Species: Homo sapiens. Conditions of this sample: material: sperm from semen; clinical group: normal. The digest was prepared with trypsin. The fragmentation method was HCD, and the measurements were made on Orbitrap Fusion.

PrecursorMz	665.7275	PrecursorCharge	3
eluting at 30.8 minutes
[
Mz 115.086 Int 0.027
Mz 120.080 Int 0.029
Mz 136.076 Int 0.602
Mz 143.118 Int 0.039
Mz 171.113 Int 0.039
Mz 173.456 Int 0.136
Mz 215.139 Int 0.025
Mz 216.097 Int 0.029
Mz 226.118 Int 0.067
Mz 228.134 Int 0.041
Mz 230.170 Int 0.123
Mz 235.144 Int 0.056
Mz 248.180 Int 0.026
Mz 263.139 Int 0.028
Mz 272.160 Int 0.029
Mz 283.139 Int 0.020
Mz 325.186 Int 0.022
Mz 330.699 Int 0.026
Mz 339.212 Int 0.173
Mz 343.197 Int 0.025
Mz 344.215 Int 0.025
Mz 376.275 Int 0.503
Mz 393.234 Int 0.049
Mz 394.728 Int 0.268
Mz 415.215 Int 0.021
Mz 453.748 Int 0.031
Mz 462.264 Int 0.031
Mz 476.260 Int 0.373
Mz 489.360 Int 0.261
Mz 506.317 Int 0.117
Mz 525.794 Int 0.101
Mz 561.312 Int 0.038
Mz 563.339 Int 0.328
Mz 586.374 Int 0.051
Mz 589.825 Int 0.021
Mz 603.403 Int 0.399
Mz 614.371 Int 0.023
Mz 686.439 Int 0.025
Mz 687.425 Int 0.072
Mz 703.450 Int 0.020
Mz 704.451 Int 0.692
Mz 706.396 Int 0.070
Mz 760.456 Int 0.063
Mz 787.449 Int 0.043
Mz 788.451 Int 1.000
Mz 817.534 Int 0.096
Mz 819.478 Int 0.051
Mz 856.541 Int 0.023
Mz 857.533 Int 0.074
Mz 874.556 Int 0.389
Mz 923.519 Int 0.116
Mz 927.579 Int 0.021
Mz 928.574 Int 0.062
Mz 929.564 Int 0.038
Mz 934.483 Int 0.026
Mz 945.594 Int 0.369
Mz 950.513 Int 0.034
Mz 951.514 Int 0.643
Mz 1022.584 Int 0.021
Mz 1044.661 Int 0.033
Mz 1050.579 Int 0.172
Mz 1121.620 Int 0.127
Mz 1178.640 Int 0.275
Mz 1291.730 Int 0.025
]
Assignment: [TMT6plex]-YLGPQYVAGITNLK[TMT6plex]
Chance of being right: 99%
Mods: a TMT 6/10/11-plex tag on the N-terminus and a TMT 6/10/11-plex tag on K14; Formula: C88[13C]8H153N19[15N]2O24; Error: +0.0 ppm; Bonds covered: 12 of 13; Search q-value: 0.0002; Protein's organism: Homo sapiens
Ion assignments: 788.451 b5 | 704.451 y4 | 951.514 b6 | 136.076 imm(Y) | 376.275 y1 | 603.403 y3 | 874.556 y6 | 945.594 y7 | 563.339 b3 | 1178.640 b9 | 489.360 y2 | 1050.579 b7 | 1121.620 b8 | 230.170 intact tag | 506.317 b2 | 923.519 a6 | 817.534 y5 | 857.533 y6-NH3 | 687.425 y4-NH3 | 226.118 internal PQ | 760.456 a5 | 928.574 y7-NH3 | 235.144 internal YV-CO | 586.374 y3-NH3 | 393.234 b1 | 228.134 internal NL | 171.113 internal LG | 143.118 internal LG-CO | 1044.661 y8 | 216.097 internal TN | 272.160 internal GIT | 263.139 internal YV | 934.483 b6-NH3 | 343.197 internal AGIT | 1291.730 b10 | 344.215 y4-NH3^2 | 686.439 y4-H2O | 215.139 internal IT | 856.541 y6-H2O | 1022.584 a7 | 927.579 y7-H2O | 283.139 internal GPQ